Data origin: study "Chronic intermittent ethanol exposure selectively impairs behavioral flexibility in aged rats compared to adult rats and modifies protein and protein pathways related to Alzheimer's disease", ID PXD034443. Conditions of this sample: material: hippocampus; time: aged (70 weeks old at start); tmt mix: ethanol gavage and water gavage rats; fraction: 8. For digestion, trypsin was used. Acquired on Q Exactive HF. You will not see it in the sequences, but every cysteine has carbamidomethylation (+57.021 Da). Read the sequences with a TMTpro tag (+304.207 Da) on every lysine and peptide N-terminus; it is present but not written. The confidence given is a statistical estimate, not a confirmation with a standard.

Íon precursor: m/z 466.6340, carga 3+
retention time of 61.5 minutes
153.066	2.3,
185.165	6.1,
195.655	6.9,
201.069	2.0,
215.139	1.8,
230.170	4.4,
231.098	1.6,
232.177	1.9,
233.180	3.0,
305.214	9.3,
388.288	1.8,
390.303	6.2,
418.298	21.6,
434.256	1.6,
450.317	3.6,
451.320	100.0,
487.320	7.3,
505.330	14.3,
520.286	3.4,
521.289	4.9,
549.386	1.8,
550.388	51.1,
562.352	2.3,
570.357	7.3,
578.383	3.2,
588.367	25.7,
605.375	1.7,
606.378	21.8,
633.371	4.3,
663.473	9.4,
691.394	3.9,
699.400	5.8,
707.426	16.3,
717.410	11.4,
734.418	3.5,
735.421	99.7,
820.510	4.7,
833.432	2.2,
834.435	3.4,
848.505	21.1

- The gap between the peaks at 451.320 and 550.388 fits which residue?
  Between the peaks lies a gap of 99.068, matching valine (V), for which the residue mass is 99.068.

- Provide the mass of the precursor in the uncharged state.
  1396.880 Da, found by subtracting 1.00728 from the m/z and multiplying the difference by 3.

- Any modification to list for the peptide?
  None to report.

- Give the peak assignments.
  451.320 → y1
735.421 → b4
550.388 → y2
588.367 → b3-18
606.378 → b3
418.298 → b1
848.505 → b5
707.426 → a4
505.330 → b2
717.410 → b4-18
663.473 → y3
305.214 → tag ion
487.320 → b2-18
390.303 → a1
820.510 → a5
578.383 → a3
231.098 → internal TE

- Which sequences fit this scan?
  1) ISTELVK (prob. 99%)

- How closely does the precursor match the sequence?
  Theory gives m/z 466.6335; the error is then +1.1 ppm.

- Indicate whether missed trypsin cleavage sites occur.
  No.

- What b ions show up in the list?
  b1, b2, b3, b4 and b5.